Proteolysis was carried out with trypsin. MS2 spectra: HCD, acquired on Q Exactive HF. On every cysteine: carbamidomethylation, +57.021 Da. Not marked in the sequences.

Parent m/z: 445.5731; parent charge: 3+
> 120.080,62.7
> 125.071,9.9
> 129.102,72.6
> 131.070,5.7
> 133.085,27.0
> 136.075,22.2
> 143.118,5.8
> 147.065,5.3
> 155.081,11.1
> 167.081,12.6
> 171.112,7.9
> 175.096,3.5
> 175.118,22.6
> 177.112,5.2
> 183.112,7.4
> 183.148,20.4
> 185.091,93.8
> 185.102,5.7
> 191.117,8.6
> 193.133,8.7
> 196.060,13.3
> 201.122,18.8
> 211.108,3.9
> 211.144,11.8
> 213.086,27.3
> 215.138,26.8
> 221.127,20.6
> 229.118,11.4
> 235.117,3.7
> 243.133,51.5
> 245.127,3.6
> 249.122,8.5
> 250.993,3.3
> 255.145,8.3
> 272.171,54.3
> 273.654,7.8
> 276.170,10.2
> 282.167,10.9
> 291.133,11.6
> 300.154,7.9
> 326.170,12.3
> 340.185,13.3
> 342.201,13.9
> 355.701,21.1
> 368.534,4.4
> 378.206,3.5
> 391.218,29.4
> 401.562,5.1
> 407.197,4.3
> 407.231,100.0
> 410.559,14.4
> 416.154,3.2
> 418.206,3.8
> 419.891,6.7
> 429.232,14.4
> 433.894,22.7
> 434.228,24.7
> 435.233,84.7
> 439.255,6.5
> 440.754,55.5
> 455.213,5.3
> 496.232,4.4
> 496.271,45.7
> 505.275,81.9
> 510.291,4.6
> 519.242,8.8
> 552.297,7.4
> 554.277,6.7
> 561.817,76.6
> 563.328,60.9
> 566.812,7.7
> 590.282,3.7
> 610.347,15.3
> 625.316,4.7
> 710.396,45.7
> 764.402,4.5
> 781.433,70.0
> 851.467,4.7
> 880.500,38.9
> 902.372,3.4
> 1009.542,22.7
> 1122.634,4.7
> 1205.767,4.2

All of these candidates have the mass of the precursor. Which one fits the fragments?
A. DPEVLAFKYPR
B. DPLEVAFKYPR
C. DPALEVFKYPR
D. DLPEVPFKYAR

B, namely DPLEVAFKYPR. Matching b and y ions: 15 for A, 21 for B, 12 for C and 12 for D.

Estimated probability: 99%
Annotation:
120.080,immonium F
136.075,immonium Y
143.118,internal-VA-CO
171.112,internal-VA
175.118,y1
183.148,internal-PL-CO
185.091,a2
201.122,internal-EV-CO
211.108,internal-EV-H2O
211.144,internal-PL
213.086,b2
215.138,internal-LE-CO
229.118,internal-EV
243.133,internal-LE
255.145,y2-NH3
272.171,y2
273.654,y4-NH3^2+
276.170,internal-FK
282.167,y4^2+
300.154,internal-EVA
326.170,b3
340.185,internal-PLE
342.201,internal-LEV
355.701,y5^2+
391.218,y6^2+
407.231,y10^3+
418.206,y3-NH3
435.233,y3
439.255,internal-PLEV
440.754,y7^2+
455.213,b4
496.271,y8-H2O^2+
505.275,y8^2+
510.291,internal-PLEVA
554.277,b5
561.817,y9^2+
563.328,y4
610.347,y10^2+
625.316,b6
710.396,y5
764.402,y6-NH3
781.433,y6
880.500,y7
1009.542,y8
1122.634,y9